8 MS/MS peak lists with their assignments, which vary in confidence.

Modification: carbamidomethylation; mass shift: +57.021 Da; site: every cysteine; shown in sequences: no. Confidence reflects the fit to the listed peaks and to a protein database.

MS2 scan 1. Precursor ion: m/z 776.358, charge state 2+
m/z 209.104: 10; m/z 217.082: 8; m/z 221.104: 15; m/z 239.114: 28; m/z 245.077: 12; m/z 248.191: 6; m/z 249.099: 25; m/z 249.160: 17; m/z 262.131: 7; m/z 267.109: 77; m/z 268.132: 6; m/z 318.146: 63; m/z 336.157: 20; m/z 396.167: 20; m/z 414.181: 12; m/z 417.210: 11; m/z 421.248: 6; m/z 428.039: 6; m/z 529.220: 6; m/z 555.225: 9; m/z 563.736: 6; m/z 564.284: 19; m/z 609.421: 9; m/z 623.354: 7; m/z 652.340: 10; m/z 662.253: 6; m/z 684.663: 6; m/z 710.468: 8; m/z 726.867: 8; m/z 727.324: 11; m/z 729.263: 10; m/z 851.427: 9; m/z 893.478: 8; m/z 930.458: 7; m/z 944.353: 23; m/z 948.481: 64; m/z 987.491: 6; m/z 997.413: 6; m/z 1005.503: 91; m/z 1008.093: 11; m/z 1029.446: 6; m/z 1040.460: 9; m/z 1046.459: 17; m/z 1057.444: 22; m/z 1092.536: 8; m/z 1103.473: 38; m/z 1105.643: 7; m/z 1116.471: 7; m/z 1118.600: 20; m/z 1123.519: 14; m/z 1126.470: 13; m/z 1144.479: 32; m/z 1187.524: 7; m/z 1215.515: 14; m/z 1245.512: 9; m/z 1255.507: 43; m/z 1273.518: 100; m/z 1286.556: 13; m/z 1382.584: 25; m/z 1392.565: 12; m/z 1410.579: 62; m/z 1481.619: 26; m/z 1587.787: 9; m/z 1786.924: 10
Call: ATYIGPSTVFGSS[Phospho]GK
Estimated probability: 55%
Alternative assignments: ATYIGPSTVFGS[Phospho]SGK [35%]
These differ only in where the modification sits.
Protein: Protein HIRA (HIRA, P54198)
Residues: 100-114
Peak labels for the leading candidate: 318.146 -> b3-H2O+ | 336.157 -> b3+ | 417.210 -> y5-H3PO4+ | 564.284 -> y6-H3PO4+ | 662.253 -> y6+ | 851.427 -> y9-H3PO4+ | 948.481 -> y10-H3PO4+ | 1005.503 -> y11-H3PO4+ | 1029.446 -> y10-NH3+ | 1046.459 -> y10+ | 1103.473 -> y11+ | 1118.600 -> y12-H3PO4+

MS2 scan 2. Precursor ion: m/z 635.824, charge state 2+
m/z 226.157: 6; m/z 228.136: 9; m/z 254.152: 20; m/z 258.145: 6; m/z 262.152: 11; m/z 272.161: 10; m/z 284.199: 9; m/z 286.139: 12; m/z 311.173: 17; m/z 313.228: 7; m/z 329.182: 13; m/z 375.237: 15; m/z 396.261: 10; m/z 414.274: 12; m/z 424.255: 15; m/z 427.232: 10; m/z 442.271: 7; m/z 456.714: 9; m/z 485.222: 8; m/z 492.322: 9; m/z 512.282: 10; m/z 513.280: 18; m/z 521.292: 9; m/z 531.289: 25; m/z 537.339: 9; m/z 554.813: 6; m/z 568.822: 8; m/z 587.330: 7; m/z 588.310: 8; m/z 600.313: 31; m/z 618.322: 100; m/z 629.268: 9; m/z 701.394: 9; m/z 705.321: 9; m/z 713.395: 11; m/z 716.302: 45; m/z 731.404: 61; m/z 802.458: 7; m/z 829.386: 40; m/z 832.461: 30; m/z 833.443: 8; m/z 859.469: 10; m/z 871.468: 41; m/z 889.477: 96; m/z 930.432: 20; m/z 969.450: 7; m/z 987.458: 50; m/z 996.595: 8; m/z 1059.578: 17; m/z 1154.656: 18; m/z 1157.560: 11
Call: LGLGTLSSS[Phospho]LSR
Estimated probability: 50%
Alternative assignments: LGLGTLSS[Phospho]SLSR [45%]
These differ only in where the modification sits.
Protein: Myotubularin-related protein 5 (SBF1, O95248)
Residues: 1134-1145
Peak labels for the leading candidate: 228.136 -> int GLG | 254.152 -> int LGT-H2O | 262.152 -> y2+ | 272.161 -> int LGT | 284.199 -> b3+ | 329.182 -> int GLGT | 375.237 -> y3+ | 414.274 -> a5+ | 424.255 -> b5-H2O+ | 442.271 -> b5+ | 456.714 -> y8-H2O++ | 485.222 -> y9-H2O++ | 531.289 -> y5-H3PO4+ | 537.339 -> b6-H2O+ | 618.322 -> y6-H3PO4+ | 629.268 -> y5+ | 716.302 -> y6+ | 731.404 -> y7-H3PO4+ | 829.386 -> y7+ | 832.461 -> y8-H3PO4+ | 889.477 -> y9-H3PO4+ | 930.432 -> y8+ | 969.450 -> y9-H2O+ | 987.458 -> y9+ | 1059.578 -> y11-H3PO4+ | 1157.560 -> y11+

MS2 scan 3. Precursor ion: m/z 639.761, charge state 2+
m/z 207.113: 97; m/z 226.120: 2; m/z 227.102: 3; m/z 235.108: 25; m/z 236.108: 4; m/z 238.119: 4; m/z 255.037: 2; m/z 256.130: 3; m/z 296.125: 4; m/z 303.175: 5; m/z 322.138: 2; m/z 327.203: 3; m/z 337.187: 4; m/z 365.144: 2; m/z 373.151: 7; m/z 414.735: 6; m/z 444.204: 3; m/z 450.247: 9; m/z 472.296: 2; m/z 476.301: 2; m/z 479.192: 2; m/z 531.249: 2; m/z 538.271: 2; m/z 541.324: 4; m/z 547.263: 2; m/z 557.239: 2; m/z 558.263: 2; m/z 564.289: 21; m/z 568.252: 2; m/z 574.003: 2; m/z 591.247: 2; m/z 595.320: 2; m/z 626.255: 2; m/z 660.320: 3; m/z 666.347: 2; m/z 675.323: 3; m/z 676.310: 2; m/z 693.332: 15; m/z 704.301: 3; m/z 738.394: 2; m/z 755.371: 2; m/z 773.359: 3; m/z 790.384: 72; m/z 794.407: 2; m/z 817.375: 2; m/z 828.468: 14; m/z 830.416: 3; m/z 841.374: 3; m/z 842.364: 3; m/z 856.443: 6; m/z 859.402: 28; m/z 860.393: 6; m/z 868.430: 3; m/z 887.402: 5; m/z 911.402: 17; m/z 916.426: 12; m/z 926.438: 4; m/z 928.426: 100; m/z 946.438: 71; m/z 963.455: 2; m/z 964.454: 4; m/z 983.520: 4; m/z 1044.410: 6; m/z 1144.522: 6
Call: SFSS[Phospho]PENFQR
Estimated probability: 98%
Theoretical neutral mass: 1277.5078 Da
Protein: RNA-binding protein 7 (RBM7, Q9Y580)
Residues: 134-143
Peak labels: 207.113 -> a2+ | 227.102 -> int PE | 235.108 -> b2+ | 255.037 -> int SS[Phospho] | 303.175 -> y2+ | 322.138 -> b3+ | 450.247 -> y3+ | 479.192 -> y7++ | 547.263 -> y4-NH3+ | 564.289 -> y4+ | 675.323 -> y5-H2O+ | 676.310 -> y5-NH3+ | 693.332 -> y5+ | 773.359 -> y6-NH3+ | 790.384 -> y6+ | 859.402 -> y7-H3PO4+ | 946.438 -> y8-H3PO4+ | 1044.410 -> y8+

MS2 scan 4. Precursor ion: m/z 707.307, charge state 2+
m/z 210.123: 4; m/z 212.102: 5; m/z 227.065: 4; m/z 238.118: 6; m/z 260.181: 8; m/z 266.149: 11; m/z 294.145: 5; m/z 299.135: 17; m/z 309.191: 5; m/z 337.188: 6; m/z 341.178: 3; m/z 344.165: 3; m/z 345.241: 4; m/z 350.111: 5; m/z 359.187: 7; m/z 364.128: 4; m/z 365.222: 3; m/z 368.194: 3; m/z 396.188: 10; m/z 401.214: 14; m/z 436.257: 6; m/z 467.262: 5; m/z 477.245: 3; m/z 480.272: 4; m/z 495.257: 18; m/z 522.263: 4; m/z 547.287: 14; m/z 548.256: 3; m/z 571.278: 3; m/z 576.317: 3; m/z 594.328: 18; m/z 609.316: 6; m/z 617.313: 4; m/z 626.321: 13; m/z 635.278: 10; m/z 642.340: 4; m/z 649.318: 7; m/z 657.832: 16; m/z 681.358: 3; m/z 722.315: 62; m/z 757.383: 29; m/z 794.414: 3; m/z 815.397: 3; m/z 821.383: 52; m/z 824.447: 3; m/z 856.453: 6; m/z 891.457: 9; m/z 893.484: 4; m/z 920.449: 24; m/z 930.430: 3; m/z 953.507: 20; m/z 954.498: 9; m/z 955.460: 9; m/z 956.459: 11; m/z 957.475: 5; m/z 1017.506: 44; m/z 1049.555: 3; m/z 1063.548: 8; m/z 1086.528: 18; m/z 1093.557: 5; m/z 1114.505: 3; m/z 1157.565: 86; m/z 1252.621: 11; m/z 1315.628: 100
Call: SAAS[Phospho]PVVSSM[Oxidation]PER
Estimated probability: 98%
Theoretical neutral mass: 1412.6007 Da
Protein: Protein SON (SON, P18583)
Residues: 1766-1778
Peak labels: 212.102 -> b3-H2O+ | 299.135 -> b4-H3PO4+ | 364.128 -> int S[Phospho]PV | 396.188 -> b5-H3PO4+ | 401.214 -> y3+ | 495.257 -> b6-H3PO4+ | 548.256 -> y4+ | 594.328 -> b7-H3PO4+ | 635.278 -> y5+ | 681.358 -> b8-H3PO4+ | 722.315 -> y6+ | 757.383 -> y7-CH4SO+ | 821.383 -> y7+ | 856.453 -> y8-CH4SO+ | 920.449 -> y8+ | 953.507 -> y9-CH4SO+ | 1017.506 -> y9+ | 1086.528 -> y10-H3PO4+ | 1157.565 -> y11-H3PO4+

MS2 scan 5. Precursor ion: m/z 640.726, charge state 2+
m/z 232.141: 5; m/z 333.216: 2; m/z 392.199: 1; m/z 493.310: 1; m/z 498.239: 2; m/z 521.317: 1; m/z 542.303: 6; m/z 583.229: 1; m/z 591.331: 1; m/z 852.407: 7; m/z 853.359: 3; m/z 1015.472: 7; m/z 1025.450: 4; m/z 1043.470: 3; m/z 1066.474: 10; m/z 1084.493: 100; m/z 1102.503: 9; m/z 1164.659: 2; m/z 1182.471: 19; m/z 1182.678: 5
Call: S[Phospho]YS[Phospho]REHEGR
Estimated probability: 85%
Theoretical neutral mass: 1279.4384 Da
Protein: Dual specificity protein kinase CLK3 (CLK3, P49761)
Residues: 25-33
Peak labels: 232.141 -> y2+ | 392.199 -> y6++ | 498.239 -> y4+ | 852.407 -> y7-H3PO4+ | 1015.472 -> y8-H3PO4+

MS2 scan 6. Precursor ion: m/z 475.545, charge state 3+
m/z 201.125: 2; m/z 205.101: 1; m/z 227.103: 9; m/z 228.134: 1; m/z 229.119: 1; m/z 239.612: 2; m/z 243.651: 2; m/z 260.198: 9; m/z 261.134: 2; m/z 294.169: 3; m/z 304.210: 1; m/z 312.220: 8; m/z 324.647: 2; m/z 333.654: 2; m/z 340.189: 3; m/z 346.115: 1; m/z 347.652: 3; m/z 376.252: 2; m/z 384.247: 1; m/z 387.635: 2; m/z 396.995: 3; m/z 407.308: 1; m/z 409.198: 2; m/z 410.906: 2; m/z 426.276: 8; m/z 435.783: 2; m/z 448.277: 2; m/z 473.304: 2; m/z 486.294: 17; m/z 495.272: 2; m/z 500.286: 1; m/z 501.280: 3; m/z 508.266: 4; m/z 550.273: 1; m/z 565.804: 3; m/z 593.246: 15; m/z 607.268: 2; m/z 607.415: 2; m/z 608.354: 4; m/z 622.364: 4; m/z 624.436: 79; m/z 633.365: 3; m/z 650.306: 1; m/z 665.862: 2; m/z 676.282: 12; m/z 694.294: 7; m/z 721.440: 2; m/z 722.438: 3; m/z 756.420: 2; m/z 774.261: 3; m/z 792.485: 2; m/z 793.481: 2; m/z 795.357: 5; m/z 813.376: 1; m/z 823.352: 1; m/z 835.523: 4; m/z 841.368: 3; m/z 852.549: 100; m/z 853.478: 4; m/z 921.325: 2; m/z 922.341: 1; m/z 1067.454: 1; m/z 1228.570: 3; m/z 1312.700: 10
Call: RHDS[Phospho]DTFPELK
Estimated probability: 99%
Theoretical neutral mass: 1423.6133 Da
Protein: Breast cancer type 1 susceptibility protein (BRCA1, P38398)
Residues: 691-701
Peak labels: 205.101 -> b3++ | 239.612 -> b4-H3PO4++ | 243.651 -> y4++ | 260.198 -> y2+ | 294.169 -> b2+ | 346.115 -> b5++ | 347.652 -> b6-H3PO4++ | 387.635 -> b6-H2O++ | 409.198 -> b3+ | 486.294 -> y4+ | 593.246 -> b5-H3PO4+ | 633.365 -> y5+ | 694.294 -> b6-H3PO4+ | 774.261 -> b6-H2O+ | 841.368 -> b7-H3PO4+ | 921.325 -> b7-H2O+ | 1067.454 -> b9-H3PO4+

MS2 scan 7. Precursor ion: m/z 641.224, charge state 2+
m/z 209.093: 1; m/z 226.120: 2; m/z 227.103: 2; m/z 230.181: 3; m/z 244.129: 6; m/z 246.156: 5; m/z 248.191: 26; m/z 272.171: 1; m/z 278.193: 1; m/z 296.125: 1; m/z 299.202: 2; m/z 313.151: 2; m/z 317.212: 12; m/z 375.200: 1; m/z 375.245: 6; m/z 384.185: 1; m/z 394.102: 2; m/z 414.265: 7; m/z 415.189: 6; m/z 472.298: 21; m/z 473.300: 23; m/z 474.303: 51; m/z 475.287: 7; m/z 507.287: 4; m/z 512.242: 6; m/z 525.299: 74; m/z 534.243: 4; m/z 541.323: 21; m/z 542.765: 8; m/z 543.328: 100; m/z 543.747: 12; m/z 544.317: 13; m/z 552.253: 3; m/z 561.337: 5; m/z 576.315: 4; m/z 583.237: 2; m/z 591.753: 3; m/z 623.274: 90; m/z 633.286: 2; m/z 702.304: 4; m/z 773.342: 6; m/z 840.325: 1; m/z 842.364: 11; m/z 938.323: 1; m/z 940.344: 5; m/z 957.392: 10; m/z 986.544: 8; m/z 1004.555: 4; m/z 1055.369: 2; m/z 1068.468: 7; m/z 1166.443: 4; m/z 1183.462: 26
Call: KDS[Phospho]AS[Phospho]EEEAR
Estimated probability: 90%
Theoretical neutral mass: 1280.4323 Da
Protein: Cell growth-regulating nucleolar protein (LYAR, Q9NX58)
Residues: 256-265
Peak labels: 226.120 -> b2-H2O+ | 227.103 -> b2-NH3+ | 244.129 -> b2+ | 246.156 -> y2+ | 313.151 -> b3-H3PO4+ | 375.200 -> y3+ | 384.185 -> b4-H3PO4+ | 394.102 -> b3-NH3+ | 633.286 -> y5+ | 702.304 -> y6-H3PO4+ | 773.342 -> y7-H3PO4+ | 938.323 -> b8-H3PO4+ | 940.344 -> y8-H3PO4+ | 1055.369 -> y9-H3PO4+

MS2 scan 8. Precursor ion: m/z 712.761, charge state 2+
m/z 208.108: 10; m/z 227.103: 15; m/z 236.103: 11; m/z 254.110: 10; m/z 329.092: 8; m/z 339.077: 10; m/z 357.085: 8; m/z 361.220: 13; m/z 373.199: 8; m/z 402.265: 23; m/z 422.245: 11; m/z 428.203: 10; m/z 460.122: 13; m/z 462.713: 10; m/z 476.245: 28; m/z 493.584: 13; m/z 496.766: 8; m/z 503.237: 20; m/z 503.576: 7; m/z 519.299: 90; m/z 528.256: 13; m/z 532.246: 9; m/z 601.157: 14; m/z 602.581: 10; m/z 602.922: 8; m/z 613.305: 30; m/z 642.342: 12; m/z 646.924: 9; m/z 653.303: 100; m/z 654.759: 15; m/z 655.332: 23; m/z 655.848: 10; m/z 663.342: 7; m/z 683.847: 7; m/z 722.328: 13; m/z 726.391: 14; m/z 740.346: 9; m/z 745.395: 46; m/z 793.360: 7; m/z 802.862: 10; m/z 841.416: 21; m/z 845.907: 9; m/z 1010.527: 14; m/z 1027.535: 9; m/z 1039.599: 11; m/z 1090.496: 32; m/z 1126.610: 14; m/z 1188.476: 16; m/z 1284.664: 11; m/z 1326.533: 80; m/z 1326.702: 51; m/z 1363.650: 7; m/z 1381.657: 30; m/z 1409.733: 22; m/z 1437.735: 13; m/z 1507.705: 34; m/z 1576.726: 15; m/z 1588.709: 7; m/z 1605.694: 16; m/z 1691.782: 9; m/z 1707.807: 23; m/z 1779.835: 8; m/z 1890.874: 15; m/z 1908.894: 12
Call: S[Phospho]PT[Phospho]ENM[Oxidation]LATER
Estimated probability: 55%
Alternative assignments: S[Phospho]PTENM[Oxidation]LAT[Phospho]ER [5%]
These differ only in where the modification sits.
Peak labels for the leading candidate: 476.245 -> y4+

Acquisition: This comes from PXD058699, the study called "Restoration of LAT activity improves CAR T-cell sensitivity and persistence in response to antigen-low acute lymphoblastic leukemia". This sample is of Homo sapiens origin. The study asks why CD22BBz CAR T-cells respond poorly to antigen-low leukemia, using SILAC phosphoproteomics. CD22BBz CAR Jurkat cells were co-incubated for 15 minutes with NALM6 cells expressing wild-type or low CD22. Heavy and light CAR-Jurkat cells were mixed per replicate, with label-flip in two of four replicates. Proteins were proteolysed with trypsin. The experiment used Q Exactive HF-X as its mass spectrometer. Note that fragments of known charge are reported as if singly charged.